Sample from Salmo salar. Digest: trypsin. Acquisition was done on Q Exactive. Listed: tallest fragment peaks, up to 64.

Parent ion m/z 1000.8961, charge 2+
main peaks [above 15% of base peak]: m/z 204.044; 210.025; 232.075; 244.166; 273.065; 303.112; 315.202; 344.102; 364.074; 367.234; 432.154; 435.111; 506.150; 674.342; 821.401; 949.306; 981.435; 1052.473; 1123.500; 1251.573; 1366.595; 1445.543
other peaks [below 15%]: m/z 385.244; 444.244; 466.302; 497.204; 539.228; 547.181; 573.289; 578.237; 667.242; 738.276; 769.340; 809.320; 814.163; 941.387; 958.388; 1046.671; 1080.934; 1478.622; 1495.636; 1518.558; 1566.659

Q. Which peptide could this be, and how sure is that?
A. [Carbamyl]-C[Carbamidomethyl]C[Carbamidomethyl]AAEDQAAC[Carbamidomethyl]FTEEAPK, 90%

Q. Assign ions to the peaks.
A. 204.044 is b1+; 232.075 is internal-C[Carbamidomethyl]A; 244.166 is y2+; 303.112 is internal-C[Carbamidomethyl]AA; 315.202 is y3+; 364.074 is b2+; 432.154 is internal-C[Carbamidomethyl]AAE; 435.111 is b3+; 444.244 is y4+; 506.150 is b4+; 573.289 is y5+; 674.342 is y6+; 821.401 is y7+; 949.306 is b8+; 981.435 is y8+; 1052.473 is y9+; 1123.500 is y10+; 1251.573 is y11+; 1366.595 is y12+; 1478.622 is y13-NH3+; 1495.636 is y13+; 1566.659 is y14+